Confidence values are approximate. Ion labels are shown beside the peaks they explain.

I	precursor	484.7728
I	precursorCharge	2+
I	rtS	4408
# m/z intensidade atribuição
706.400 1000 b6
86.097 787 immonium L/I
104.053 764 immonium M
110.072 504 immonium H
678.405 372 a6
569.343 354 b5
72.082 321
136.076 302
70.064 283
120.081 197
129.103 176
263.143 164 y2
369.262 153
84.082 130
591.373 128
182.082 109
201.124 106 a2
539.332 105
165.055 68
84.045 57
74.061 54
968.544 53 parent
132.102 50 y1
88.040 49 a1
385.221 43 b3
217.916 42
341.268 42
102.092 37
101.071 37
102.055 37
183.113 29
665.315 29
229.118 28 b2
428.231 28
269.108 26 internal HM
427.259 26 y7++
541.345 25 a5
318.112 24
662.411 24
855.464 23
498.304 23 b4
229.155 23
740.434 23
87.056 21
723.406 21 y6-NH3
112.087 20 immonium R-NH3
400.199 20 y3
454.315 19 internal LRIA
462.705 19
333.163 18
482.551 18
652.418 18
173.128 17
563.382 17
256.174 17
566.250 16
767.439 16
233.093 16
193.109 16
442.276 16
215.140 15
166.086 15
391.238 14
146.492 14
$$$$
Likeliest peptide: DLRIAHML
Est. probability: 0.99
PTMs: none
Molecular formula: C42H73N13O11S
Monoisotopic mass: 967.5273 Da
Precursor mass error: +3.8 ppm
Matched intensity: 62%
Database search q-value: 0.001
Organism: Homo sapiens
Neutral mass: 967.531 Da

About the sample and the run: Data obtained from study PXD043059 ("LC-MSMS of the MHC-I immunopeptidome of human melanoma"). This sample is of Homo sapiens origin. Experimental condition: extract: MHC class I immunoprecipitated peptides. The peptides under study were measured in the absence of a protease digestion step. Recorded on orbitrap.